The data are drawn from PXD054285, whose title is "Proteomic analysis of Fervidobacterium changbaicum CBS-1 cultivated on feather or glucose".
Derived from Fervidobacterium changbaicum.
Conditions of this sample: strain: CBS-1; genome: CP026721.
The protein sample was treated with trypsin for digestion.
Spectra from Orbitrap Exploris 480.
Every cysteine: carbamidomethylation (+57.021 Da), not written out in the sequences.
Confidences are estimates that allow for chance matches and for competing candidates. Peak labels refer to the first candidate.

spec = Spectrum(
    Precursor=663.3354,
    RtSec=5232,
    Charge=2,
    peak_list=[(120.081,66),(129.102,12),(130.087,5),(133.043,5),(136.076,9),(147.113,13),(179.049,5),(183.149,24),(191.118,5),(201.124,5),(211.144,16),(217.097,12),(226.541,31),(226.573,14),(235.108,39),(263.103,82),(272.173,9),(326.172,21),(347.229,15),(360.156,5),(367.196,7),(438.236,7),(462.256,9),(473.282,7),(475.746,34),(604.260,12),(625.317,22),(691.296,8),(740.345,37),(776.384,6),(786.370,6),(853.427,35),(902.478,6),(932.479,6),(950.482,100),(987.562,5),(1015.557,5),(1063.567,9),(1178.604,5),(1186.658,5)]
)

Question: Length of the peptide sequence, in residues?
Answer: A total of 11 residues.

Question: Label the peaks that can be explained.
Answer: 147.11: y1, 347.23: y3, 462.26: y4, 625.32: y5, 740.35: y6, 853.43: y7, 950.48: y8, 475.75: y8²⁺, 1063.57: y9, 1178.60: y10, 263.10: b2, 129.10: y1-H2O, 130.09: y1-NH3, 932.48: y8-H2O, 235.11: a2, 183.15: internal LP-CO, 201.12: internal SL, 211.14: internal LP, 326.17: internal DLP, 604.26: internal PLDYD, 691.30: internal PLDYDS, 120.08: F immonium, 136.08: Y immonium

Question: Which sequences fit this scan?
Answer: FDLPLDYDSLK
ID confidence: near certain, 99%

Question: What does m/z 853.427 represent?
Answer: The ion observed at m/z 853.427 is y7. It represents the last 7 residues (LDYDSLK), charge 1+.

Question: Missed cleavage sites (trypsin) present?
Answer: None were missed.

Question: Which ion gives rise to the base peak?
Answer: The signal at m/z 950.482 is annotated y8: the last 8 residues (PLDYDSLK), charge 1+.

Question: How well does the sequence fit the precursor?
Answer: Error +0.9 ppm vs. calculated m/z 663.3348.